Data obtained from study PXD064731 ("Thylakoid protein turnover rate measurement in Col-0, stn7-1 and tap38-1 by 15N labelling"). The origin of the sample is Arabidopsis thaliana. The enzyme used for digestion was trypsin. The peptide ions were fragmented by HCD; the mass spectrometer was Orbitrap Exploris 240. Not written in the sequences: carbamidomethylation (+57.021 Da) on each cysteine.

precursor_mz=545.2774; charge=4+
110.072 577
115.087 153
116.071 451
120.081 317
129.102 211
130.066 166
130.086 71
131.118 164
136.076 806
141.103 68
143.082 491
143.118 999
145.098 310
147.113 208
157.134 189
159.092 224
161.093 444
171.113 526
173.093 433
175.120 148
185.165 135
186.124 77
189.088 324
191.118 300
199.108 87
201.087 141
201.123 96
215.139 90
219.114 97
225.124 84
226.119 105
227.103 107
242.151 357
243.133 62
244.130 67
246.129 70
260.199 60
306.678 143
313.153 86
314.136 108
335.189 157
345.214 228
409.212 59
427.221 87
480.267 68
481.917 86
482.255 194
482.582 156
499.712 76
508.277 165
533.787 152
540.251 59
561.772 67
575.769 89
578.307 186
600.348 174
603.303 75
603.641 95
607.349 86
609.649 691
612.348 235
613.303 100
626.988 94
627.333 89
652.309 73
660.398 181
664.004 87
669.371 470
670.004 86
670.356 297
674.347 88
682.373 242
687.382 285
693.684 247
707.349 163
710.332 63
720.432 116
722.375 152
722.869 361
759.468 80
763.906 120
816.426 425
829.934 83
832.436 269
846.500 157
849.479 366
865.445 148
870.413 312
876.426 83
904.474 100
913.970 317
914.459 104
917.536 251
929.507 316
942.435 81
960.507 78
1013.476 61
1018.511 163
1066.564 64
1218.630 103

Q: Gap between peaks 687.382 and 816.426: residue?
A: The gap amounts to 129.044; the matching residue is glutamate (E) at residue mass 129.043.

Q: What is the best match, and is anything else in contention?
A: VAEASGHYPSLHLESPTQVR - 0.99

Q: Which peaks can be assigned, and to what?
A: 110.07 is imm H; 136.08 is imm Y; 143.12 is a2; 171.11 is b2; 175.12 is y1; 314.14 is internal ESP; 335.19 is y6-H2O 2+; 427.22 is internal LESP; 533.79 is y9 2+; 600.35 is y5; 603.30 is y16 3+; 603.64 is y16 3+ isotope; 626.99 is y17 3+; 652.31 is b7; 669.37 is y6-H2O; 670.00 is y18 3+; 670.36 is y6-NH3; 682.37 is y12 2+; 687.38 is y6; 693.68 is y19 3+; 763.91 is y13 2+; 816.43 is y7; 832.44 is y14 2+; 929.51 is y8; 1066.56 is y9

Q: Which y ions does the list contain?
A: y1, y5, y6, y7, y8, y9, y12, y13, y14, y16, y17, y18 and y19.